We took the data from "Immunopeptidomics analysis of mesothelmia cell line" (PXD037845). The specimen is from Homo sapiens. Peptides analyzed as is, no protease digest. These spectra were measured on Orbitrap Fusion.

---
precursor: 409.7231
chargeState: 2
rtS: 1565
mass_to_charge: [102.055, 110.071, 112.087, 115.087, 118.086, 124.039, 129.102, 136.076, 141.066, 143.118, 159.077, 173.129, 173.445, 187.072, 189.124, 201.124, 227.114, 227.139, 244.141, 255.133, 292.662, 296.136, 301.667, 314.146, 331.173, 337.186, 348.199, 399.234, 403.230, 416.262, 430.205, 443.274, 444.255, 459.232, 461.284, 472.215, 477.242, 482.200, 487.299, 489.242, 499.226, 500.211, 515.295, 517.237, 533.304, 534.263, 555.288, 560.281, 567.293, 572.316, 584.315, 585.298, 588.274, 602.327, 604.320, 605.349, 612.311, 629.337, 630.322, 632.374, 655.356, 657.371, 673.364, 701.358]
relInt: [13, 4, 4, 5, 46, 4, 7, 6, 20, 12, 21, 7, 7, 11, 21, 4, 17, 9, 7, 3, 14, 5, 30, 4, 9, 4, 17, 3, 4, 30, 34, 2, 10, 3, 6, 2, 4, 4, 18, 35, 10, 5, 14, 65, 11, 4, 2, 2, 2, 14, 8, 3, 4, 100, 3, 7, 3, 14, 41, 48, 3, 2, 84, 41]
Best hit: GESRSIAV
How sure: 99%
Elemental formula: C33H59N11O13
Calculated monoisotopic mass: 817.4294 Da
Share of listed intensity explained: 63%
Bonds covered: 5 of 7
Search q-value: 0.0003
Taxon: Homo sapiens
Peaks accounted for:
102.055 → imm(E)
112.087 → imm(R-NH3)
118.086 → y1
159.077 → a2
187.072 → b2
189.124 → y2
331.173 → internal SRS
430.205 → b4
444.255 → internal SRSI
489.242 → a5
499.226 → b5-H2O
500.211 → b5-NH3
517.237 → b5
602.327 → a6
612.311 → b6-H2O
630.322 → b6
632.374 → y6
673.364 → a7
701.358 → b7